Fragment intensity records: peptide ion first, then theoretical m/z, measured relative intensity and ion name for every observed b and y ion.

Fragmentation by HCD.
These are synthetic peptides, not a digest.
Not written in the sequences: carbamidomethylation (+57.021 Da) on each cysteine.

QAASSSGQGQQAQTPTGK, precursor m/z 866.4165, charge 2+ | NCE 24
200.103[23%] "b2"
204.134[12%] "y2"
271.140[16%] "b3"
358.172[10%] "b4"
402.235[100%] "y4"
445.204[6%] "b5"
503.282[43%] "y5"
532.236[4%] "b6"
631.341[15%] "y6"
702.378[19%] "y7"
717.316[12%] "b8"
731.350[14%] "y15²⁺"
766.869[28%] "y16²⁺"
830.437[17%] "y8"
902.396[7%] "b10"
958.495[5%] "y9"
1015.517[29%] "y10"
1030.455[8%] "b11"
1101.492[5%] "b12"
1143.575[6%] "y11"
1200.597[18%] "y12"
1229.551[12%] "b13"
1287.629[18%] "y13"
1330.598[25%] "b14"
1374.661[17%] "y14"
1461.693[15%] "y15"
1532.730[10%] "y16"

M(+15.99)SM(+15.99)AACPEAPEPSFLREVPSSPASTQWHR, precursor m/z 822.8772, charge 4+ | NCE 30
175.119[25%] "y1"
235.075[15%] "b2"
382.110[26%] "b3"
407.701[5%] "y6²⁺"
453.147[20%] "b4"
491.746[39%] "y8²⁺"
498.257[12%] "y3"
626.316[12%] "y4"
627.305[24%] "y11²⁺"
676.839[7%] "y12²⁺"
684.215[44%] "b6"
694.689[17%] "y18³⁺"
727.363[23%] "y5"
770.054[19%] "y20³⁺"
793.733[15%] "y21³⁺"
814.395[50%] "y6"
885.433[15%] "y7"
910.310[7%] "b8"
922.442[16%] "y24³⁺"
981.347[9%] "b9"
982.485[25%] "y8"
1041.529[70%] "y18²⁺"
1106.051[15%] "y19²⁺"
1154.577[100%] "y20²⁺"
1156.549[10%] "y10"
1190.096[16%] "y21²⁺"
1253.602[13%] "y11"
1254.617[20%] "y22²⁺"
1303.143[9%] "y23²⁺"

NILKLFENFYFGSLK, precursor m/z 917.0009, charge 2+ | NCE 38
147.113[29%] "y1"
228.134[100%] "b2"
260.197[16%] "y2"
341.218[30%] "b3"
347.229[14%] "y3"
404.250[33%] "y4"
469.313[2%] "b4"
551.319[38%] "y5"
582.397[11%] "b5"
714.382[23%] "y6"
715.379[6%] "b11²⁺"
861.451[11%] "y7"
972.551[1%] "b8"
975.493[8%] "y8"
1104.536[8%] "y9"
1119.620[1%] "b9"
1251.604[9%] "y10"
1364.688[7%] "y11"

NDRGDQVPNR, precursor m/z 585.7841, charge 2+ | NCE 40
175.119[83%] "y1"
230.077[9%] "b2"
386.215[100%] "y3"
471.249[100%] "y8²⁺"
485.283[20%] "y4"
558.227[86%] "b5"
613.342[67%] "y5"
686.285[67%] "b6"
728.369[9%] "y6"
996.449[22%] "b9"

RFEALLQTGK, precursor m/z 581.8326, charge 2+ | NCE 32
147.113[44%] "y1"
204.134[83%] "y2"
305.182[100%] "y3"
309.174[3%] "b5²⁺"
365.716[13%] "b6²⁺"
429.745[4%] "b7²⁺"
433.241[21%] "y4"
480.269[4%] "b8²⁺"
504.257[16%] "b4"
546.325[12%] "y5"
617.341[86%] "b5"
659.409[9%] "y6"
730.425[93%] "b6"
858.483[97%] "b7"
859.488[34%] "y8"
959.531[35%] "b8"
1006.557[6%] "y9"
1016.552[31%] "b9"

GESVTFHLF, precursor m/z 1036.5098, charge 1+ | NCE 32
187.071[8%] "b2"
274.103[8%] "b3"
279.170[8%] "y2"
373.172[6%] "b4"
416.229[97%] "y3"
563.298[15%] "y4"
621.288[10%] "b6"
664.345[16%] "y5"
758.347[100%] "b7"
850.446[7%] "y7"
871.431[63%] "b8"

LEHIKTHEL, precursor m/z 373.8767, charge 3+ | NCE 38
132.102[61%] "y1"
243.134[100%] "b2"
380.193[76%] "b3"
398.203[93%] "y3"
439.248[14%] "y7²⁺"
499.251[44%] "y4"
627.346[52%] "y5"
722.420[15%] "b6"
740.430[34%] "y6"

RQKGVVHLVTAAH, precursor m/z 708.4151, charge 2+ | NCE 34
156.077[100%] "y1"
227.114[34%] "y2"
285.167[2%] "b2"
298.151[13%] "y3"
399.199[23%] "y4"
403.243[24%] "b7²⁺"
413.262[1%] "b3"
459.785[52%] "b8²⁺"
498.267[8%] "y5"
509.319[25%] "b9²⁺"
559.843[16%] "b10²⁺"
569.352[4%] "b5"
595.362[28%] "b11²⁺"
611.351[4%] "y6"
630.880[26%] "b12²⁺"
668.420[8%] "b6"
748.410[4%] "y7"
805.479[13%] "b7"
847.478[1%] "y8"
918.563[10%] "b8"
1017.632[13%] "b9"
1118.679[4%] "b10"
1189.716[12%] "b11"
1260.754[29%] "b12"